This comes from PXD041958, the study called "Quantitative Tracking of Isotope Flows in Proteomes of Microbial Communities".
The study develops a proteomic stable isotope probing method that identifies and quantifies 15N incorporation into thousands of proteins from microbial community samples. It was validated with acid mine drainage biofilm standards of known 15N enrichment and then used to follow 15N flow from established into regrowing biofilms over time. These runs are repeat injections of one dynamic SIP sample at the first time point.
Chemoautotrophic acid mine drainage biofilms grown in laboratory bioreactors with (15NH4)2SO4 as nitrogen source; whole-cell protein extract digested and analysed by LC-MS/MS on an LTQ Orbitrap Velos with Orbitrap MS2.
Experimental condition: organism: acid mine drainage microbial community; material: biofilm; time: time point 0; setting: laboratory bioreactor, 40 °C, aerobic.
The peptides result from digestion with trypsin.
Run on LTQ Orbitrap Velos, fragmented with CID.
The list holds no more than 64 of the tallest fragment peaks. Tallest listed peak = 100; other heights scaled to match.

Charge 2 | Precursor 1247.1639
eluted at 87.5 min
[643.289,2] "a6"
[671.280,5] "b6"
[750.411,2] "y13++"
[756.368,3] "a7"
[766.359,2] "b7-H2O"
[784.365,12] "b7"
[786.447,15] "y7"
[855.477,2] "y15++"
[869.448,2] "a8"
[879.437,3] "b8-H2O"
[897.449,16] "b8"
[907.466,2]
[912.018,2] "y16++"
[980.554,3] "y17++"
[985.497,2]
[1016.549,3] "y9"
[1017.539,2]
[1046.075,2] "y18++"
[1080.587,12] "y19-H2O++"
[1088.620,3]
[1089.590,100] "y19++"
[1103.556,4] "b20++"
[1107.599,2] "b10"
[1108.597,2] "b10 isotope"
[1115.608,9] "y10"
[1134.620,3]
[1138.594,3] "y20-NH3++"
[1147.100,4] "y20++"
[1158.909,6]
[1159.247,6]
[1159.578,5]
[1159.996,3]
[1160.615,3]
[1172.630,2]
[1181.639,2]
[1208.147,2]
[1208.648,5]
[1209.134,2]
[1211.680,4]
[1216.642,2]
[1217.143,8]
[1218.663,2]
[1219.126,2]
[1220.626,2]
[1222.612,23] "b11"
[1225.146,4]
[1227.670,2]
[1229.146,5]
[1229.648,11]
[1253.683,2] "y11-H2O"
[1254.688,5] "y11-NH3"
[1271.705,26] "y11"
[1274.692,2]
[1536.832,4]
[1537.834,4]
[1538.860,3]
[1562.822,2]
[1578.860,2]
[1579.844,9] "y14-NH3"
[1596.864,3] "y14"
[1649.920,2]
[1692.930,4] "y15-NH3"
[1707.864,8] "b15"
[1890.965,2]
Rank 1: SLDSMHILPLDRVTELNAAEIR [99%]
Elemental formula: C107H181N31O35S | Monoisotopic mass: 2492.3057 Da | Bond coverage: 14 of 21 | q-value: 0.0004 | Residues the ladder does not order: S1-L2, T14-E15, L16-E20, I21-R22